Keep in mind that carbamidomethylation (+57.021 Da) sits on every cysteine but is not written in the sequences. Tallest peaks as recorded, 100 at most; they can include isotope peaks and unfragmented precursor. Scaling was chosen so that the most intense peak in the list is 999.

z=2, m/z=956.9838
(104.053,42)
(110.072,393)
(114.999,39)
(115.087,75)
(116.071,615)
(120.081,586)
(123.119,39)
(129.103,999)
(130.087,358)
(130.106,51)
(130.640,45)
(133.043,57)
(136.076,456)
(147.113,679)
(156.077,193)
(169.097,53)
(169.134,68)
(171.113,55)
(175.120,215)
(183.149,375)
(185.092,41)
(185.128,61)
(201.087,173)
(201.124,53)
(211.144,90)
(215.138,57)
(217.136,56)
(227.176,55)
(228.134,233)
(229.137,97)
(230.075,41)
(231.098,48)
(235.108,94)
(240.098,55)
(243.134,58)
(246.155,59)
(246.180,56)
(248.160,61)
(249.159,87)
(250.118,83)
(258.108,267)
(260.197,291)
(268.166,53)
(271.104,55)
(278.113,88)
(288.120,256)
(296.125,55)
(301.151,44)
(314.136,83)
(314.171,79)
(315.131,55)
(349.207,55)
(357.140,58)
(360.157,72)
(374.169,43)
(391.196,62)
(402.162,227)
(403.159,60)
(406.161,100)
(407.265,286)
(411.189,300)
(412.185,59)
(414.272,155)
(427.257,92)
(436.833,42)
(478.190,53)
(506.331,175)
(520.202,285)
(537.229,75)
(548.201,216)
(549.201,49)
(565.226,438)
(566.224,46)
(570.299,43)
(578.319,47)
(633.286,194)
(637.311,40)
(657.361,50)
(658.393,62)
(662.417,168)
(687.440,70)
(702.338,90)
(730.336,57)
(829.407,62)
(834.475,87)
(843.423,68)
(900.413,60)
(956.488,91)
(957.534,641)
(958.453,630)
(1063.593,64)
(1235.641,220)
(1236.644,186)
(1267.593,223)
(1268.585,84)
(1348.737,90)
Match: SGE[Methyl]NYIGDTKGDGVVFLK
Probability correct: 0.85
Modified residues: methylation on E3
Monoisotopic mass: 1911.9578 Da
Bonds covered: 10 of 17
Protein: Uncharacterized protein (NCU09693, V5IL77)
Location: 64-81
Neutral mass: 1911.953 Da
Fragment assignments:
- immonium F, 120.08
- y1-H2O, 129.10
- y1-NH3, 130.09
- y1-H2O 13C, 130.11
- immonium Y, 136.08
- y1, 147.11
- int GDG, 230.08
- y2, 260.20
- b3, 288.12
- int KGD, 301.15
- int GE[Methyl]N, 315.13
- a4, 374.17
- int NYI, 391.20
- b4, 402.16
- y3, 407.27
- int GE[Methyl]NY, 478.19
- y4, 506.33
- a5, 537.23
- b5-NH3, 548.20
- b5-NH3 13C, 549.20
- b5, 565.23
- b5 13C, 566.22
- y6, 662.42
- y8, 834.48
- y12, 1235.64
- y12 13C, 1236.64
- y13, 1348.74

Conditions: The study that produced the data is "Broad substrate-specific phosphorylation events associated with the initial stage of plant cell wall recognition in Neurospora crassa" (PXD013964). Biological source: Neurospora crassa. Sample details: strain: FGSC 2489; genotype: wild type; medium: Vogel's salts, pre-grown on 2% sucrose; treatment: D-galacturonic acid + L-rhamnose; dose: 1 mM each; time: 2 minute. The peptides result from digestion with trypsin. Tandem mass spectra were obtained on Q Exactive.